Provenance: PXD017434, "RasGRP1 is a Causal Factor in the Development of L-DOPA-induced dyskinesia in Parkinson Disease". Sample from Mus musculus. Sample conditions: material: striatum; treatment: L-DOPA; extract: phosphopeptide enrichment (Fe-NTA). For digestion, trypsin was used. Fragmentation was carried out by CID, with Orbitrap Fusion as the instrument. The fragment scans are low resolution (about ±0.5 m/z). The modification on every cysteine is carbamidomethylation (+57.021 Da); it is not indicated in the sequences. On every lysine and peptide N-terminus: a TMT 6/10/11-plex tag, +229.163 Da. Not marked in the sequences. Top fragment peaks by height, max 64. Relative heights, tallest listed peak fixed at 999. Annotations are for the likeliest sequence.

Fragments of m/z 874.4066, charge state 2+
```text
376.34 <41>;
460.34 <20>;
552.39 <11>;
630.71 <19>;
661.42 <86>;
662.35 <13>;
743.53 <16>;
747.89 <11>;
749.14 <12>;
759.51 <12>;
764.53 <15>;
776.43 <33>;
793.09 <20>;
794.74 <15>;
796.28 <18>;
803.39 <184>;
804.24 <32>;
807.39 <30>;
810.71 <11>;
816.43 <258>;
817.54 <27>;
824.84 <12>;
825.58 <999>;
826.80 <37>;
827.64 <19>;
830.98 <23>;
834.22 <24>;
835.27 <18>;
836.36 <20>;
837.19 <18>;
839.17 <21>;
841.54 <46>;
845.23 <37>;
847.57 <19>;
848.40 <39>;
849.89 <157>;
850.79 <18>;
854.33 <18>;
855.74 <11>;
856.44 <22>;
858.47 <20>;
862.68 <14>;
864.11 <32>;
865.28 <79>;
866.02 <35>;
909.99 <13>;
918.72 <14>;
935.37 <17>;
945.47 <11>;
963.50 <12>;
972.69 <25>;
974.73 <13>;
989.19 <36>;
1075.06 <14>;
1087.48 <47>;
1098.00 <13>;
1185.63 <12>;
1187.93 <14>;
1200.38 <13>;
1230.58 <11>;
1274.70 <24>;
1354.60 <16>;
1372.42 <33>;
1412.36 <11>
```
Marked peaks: 376.34 is y1 +K | 661.42 is y4 +LGD | 776.43 is y5 +D | 1087.48 is b7 | 1372.42 is b10 +LGD | 1274.70 is b10-H3PO4 | 825.58 is p-H3PO4++ | 662.35 is y4 M+1
Suggested sequence: TETS(ph)EDDLGDK
Assignment confidence: weak
Other contenders: TET(ph)SEDDLGDK [very weak]
These differ only in where the modification sits.
From protein: Receptor expression-enhancing protein 2 (Reep2, Q8VCD6)
Location: 207-217